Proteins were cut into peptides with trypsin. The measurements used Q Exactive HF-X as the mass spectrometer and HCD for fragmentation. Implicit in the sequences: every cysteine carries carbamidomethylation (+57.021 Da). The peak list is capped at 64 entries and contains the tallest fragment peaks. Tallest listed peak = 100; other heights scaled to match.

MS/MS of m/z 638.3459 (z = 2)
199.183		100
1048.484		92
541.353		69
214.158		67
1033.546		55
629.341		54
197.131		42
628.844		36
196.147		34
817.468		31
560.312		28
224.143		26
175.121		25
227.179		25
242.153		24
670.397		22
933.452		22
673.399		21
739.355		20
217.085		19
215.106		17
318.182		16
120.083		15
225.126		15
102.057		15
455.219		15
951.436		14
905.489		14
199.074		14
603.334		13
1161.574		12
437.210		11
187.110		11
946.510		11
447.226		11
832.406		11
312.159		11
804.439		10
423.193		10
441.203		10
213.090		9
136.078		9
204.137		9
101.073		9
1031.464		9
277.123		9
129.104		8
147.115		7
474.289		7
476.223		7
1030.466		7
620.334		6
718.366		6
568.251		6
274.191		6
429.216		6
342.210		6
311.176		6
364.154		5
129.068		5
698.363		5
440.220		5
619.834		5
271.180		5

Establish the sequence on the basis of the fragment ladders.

The precursor appears at m/z 638.3459 with charge 2+; its neutral mass is 1274.677 Da.

Series: y; read from: C-terminus; start: water plus a proton (19.018):
y1 147.115: +128.097 = K
y2 204.137: +57.022 = G
y3 318.182: +114.045 = N
y4 447.226: +129.044 = E
y5 560.312: +113.086 = L/I
y6 673.399: +113.087 = L/I
y7 804.439: +131.040 = M
y8 905.489: +101.050 = T
The gap from the last y ion to the whole peptide (MH+) is 370.20, which corresponds to a gap, left open

Reading, N- to C-terminus: [370.20]TMLLENGK (unresolved stretches are given as masses). L = Leu or Ile.

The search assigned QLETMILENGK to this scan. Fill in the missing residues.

- QLE: calculated 370.185, observed 370.20
Calculated mass 1274.654 Da; observed 1274.677 Da.

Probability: 99%
Matched peaks:
* 101.073 = a1
* 102.057 = immonium E
* 129.104 = y1-H2O
* 147.115 = y1
* 187.110 = y2-NH3
* 204.137 = y2
* 214.158 = a2
* 224.143 = b2-H2O
* 225.126 = b2-NH3
* 242.153 = b2
* 318.182 = y3
* 429.216 = y4-H2O
* 447.226 = y4
* 455.219 = b4-NH3
* 560.312 = y5
* 629.341 = parent-H2O++
* 673.399 = y6
* 698.363 = b6-H2O
* 804.439 = y7
* 905.489 = y8
Apparently also in the isolation window: IIDTNDEWIR, 2+, precursor 637.83. Ions: y1 175.121, b2 227.179, b3 342.210, y3 474.289, y4 603.334, y5 718.366, y6 832.406, y7 933.452, y8 1048.484, y9 1161.574